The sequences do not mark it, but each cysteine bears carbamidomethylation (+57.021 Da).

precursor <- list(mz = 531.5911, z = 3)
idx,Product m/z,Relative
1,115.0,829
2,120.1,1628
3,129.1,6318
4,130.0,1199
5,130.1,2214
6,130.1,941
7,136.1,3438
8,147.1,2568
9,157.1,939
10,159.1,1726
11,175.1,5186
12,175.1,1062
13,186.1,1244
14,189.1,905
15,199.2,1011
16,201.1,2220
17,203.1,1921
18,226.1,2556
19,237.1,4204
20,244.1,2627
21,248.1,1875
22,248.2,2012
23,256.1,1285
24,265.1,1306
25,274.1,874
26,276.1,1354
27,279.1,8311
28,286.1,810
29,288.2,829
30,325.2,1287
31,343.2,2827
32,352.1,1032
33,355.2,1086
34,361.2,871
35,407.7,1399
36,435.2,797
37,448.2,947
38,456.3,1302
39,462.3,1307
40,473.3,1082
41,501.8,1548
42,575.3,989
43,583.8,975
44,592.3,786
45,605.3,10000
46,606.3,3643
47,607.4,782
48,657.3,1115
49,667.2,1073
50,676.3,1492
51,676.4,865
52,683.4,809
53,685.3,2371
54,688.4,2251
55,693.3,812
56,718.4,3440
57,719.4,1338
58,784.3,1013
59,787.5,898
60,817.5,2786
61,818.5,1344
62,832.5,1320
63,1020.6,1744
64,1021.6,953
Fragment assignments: nothing assigned
Call: no confident match
Observed mass: 1591.751 Da

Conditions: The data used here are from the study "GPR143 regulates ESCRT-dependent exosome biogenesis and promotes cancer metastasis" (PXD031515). The sample comes from Homo sapiens. Measured on Q Exactive. Fragment m/z values are accurate only to about 0.5.